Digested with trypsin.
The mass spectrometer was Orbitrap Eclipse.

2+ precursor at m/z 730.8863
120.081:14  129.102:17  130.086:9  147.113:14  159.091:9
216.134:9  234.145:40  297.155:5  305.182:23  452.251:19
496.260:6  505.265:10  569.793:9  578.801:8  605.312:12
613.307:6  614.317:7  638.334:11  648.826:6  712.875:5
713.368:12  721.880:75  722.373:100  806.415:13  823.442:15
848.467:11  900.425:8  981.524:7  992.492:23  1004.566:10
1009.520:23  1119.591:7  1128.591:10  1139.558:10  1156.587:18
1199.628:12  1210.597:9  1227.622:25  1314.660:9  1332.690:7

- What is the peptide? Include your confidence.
  QGGVDRPLWFASK
Assignment confidence: 99%

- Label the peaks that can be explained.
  {"120.081": "imm(F)", "129.102": "y1-H2O", "130.086": "y1-NH3", "147.113": "y1", "159.091": "imm(W)", "216.134": "y2-H2O", "234.145": "y2", "305.182": "y3", "452.251": "y4", "496.260": "b9-H2O++", "505.265": "b9++", "569.793": "b10-H2O++", "578.801": "b10++", "605.312": "b11-H2O++", "613.307": "b6", "614.317": "b11++", "638.334": "y5", "648.826": "b12-H2O++", "721.880": "p-H2O++", "722.373": "p-NH3++", "806.415": "b8-NH3", "823.442": "b8", "848.467": "y7", "981.524": "a9", "992.492": "b9-NH3", "1004.566": "y8", "1009.520": "b9", "1119.591": "y9", "1128.591": "a10", "1139.558": "b10-NH3", "1156.587": "b10", "1199.628": "a11", "1210.597": "b11-NH3", "1227.622": "b11", "1314.660": "b12"}

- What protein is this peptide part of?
  Chlorophyll a-b binding protein 3, chloroplastic (lhca3, Q32904, Pisum sativum), residues 50 to 62; it is shared, with other genes numbering 1.

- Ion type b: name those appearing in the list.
  b6, b8, b9, b10, b11 and b12.

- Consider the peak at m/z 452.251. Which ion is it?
  mz=452.251; ion=y4; description=the last 4 residues (FASK), charge 1+

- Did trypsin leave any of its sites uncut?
  No missed cleavages.